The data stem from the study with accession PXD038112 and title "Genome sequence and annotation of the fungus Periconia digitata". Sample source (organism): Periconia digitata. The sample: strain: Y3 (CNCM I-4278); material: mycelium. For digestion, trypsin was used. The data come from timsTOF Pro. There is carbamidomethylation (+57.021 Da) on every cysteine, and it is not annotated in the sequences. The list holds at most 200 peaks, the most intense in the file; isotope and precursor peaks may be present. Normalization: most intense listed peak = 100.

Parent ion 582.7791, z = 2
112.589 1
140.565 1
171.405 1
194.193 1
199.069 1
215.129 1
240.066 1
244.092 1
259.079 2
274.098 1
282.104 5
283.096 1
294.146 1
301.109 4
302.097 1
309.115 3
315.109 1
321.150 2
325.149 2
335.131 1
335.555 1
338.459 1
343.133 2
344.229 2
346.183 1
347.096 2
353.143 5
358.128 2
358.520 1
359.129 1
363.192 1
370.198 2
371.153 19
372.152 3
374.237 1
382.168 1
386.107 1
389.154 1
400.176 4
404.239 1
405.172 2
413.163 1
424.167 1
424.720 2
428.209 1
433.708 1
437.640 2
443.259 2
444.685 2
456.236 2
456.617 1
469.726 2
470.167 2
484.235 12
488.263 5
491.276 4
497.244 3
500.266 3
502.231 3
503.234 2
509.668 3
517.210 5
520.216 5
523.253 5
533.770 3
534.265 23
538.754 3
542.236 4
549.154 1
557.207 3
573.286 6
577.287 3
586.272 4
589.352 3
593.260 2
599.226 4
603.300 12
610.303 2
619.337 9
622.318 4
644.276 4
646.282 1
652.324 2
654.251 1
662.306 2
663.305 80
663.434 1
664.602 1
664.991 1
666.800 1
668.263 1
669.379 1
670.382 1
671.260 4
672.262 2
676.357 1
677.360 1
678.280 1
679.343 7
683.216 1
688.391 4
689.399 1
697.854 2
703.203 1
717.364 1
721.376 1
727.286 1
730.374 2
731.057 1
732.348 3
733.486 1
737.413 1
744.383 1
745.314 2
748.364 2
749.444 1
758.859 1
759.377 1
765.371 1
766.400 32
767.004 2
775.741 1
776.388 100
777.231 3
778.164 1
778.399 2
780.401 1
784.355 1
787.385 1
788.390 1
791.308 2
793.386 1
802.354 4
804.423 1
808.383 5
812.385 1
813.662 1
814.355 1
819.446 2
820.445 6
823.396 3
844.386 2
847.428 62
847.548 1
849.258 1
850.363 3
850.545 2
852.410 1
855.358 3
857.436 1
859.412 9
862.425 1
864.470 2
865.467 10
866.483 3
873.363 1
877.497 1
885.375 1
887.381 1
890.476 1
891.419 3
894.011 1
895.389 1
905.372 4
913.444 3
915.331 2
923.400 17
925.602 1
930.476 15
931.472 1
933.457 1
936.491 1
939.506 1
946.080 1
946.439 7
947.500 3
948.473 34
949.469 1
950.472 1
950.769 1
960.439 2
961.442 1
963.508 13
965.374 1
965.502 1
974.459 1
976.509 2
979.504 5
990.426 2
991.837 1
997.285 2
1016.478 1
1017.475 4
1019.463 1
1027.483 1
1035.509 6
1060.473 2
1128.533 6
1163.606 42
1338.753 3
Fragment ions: [(374.24, "y3"), (534.27, "y4"), (663.31, "y5"), (776.39, "y6"), (847.43, "y7"), (948.47, "y8"), (1035.51, "y9"), (791.31, "b7"), (905.37, "b8"), (646.28, "y5-NH3"), (930.48, "y8-H2O"), (199.07, "b2-H2O"), (371.15, "b4-H2O"), (484.24, "b5-H2O"), (931.47, "y8-H2O M+1"), (949.47, "y8 M+1"), (950.47, "y8 M+2")]
Peptide candidates:
* ESTALECNLK - 99%
PTMs: only the fixed ones; Elemental formula: C47H81N13O19S; Monoisotopic mass: 1163.5492 Da; Precursor mass error: -4.8 ppm; Share of listed intensity explained: 43%; Bonds covered: 8 of 9; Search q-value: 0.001; Taxon: Periconia digitata; Precursor neutral mass: 1163.544 Da; Termini: one end was not made by the enzyme; Stretches of unproven order: L9-K10